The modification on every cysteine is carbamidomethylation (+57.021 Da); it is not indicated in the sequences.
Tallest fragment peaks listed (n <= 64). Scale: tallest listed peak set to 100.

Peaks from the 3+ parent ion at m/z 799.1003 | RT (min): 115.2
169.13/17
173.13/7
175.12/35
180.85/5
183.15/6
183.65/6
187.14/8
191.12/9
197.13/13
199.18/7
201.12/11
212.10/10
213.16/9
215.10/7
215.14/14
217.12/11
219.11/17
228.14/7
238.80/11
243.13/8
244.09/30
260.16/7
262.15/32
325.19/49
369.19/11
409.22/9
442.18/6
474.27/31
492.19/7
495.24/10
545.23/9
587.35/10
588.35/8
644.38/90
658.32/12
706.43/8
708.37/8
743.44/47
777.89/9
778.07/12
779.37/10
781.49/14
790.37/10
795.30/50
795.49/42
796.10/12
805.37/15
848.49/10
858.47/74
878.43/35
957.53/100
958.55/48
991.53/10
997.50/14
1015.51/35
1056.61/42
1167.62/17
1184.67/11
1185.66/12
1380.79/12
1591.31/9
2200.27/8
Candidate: AFADGTIEPLPVQVVDVGIGLER
Match confidence: 99%
Mods: none
Elemental formula: C108H175N27O34
Monoisotopic mass: 2394.2795 Da
Error: -0.2 ppm
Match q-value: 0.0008
Protein: Alanine--tRNA ligase (GL50803_0096460, A8BWP7)
Location: 248-270
Measured neutral mass: 2394.279 Da
Annotation:
169.13: internal PV-CO
175.12: y1
187.14: internal TI-CO
191.12: a2
197.13: internal PV
215.10: internal VD
215.14: internal TI
219.11: b2
228.14: internal VQ
243.13: internal IE
244.09: internal ADG
325.19: internal PVQ
474.27: y4
545.23: b6-H2O
587.35: y5
644.38: y6
658.32: b7-H2O
743.44: y7
805.37: b8
858.47: y8
957.53: y9
958.55: y18-H2O^2+
997.50: b10-H2O
1015.51: b10
1056.61: y10
1184.67: y11
1380.79: y13

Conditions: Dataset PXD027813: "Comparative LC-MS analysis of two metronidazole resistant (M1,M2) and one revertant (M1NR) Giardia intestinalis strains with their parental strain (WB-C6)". Organism(s): Giardia lamblia ATCC 50803. Trophozoites grown to 80% confluence in TYI-S-33, PBS-washed pellets lysed in octyl glucopyranoside/6 M urea, reduced, alkylated, on-filter trypsin digest; label-free 150 min C18 reversed-phase gradient on Q Exactive Plus Orbitrap. Recorded for this sample: material: trophozoite cells; medium: TYI-S-33; strain: WB-C6; genotype: parental, metronidazole sensitive. Protease used: trypsin. Instrument: Q Exactive Plus (fragmentation by HCD).